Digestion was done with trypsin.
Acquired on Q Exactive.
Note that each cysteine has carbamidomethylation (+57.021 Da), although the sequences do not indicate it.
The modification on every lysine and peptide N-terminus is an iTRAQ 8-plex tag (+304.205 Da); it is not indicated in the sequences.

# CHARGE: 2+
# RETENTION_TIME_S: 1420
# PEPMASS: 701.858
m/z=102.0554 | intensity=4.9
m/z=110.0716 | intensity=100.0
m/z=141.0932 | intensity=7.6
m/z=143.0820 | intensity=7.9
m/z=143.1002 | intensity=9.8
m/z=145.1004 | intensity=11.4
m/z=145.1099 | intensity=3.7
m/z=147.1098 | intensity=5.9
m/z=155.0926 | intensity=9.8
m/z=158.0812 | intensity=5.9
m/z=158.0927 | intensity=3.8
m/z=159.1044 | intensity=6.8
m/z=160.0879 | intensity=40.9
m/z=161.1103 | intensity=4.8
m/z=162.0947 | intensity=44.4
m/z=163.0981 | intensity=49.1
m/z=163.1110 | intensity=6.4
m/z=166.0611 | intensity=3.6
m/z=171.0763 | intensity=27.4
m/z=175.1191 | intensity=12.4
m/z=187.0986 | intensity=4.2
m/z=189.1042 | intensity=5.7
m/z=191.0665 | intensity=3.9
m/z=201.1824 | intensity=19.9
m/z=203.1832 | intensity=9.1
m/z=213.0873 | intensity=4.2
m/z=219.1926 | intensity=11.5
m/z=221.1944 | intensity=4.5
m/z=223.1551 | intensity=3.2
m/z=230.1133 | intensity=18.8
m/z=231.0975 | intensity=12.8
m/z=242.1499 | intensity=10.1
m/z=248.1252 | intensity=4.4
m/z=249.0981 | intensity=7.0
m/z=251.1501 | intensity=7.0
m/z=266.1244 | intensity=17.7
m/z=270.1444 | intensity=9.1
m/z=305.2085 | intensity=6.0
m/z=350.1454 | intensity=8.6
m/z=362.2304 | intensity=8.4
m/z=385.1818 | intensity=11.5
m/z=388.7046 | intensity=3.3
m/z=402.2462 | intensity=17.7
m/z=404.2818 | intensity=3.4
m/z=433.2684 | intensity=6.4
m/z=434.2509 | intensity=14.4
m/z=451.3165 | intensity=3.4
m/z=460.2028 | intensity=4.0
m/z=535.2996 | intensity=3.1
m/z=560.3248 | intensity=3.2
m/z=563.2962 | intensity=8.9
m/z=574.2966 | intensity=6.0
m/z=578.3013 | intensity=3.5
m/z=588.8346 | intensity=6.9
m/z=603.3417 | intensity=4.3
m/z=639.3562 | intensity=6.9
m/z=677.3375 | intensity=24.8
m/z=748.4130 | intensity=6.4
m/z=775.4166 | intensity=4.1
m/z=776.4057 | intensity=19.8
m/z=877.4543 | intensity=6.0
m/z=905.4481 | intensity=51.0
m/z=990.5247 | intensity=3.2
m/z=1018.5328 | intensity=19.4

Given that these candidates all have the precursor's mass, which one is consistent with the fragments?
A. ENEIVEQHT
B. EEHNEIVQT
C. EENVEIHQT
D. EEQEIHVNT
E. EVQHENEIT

Answer: C (EENVEIHQT).

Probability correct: 99%
Peak labels:
248.13 y2
385.18 y3
434.25 b1
563.30 b2
677.34 b3
776.41 b4
905.45 b5
1018.53 b6
578.30 b7^2
102.06 y1-H2O
230.11 y2-H2O
231.10 y2-NH3
535.30 a2
748.41 a4
877.45 a5
110.07 imm. H